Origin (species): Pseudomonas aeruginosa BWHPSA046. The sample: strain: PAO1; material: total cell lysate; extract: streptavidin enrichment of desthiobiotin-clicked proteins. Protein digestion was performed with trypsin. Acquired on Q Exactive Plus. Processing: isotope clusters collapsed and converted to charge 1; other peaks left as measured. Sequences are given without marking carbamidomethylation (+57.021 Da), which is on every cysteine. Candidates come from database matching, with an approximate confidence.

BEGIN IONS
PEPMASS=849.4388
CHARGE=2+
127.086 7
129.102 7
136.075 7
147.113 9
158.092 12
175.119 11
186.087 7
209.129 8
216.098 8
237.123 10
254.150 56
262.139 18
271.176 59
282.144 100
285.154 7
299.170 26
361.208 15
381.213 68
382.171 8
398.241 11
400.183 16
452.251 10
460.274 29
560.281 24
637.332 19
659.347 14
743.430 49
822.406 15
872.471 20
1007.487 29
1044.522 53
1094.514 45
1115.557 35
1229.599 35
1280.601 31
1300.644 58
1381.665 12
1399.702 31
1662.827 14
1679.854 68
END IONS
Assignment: none found
Observed mass: 1696.863 Da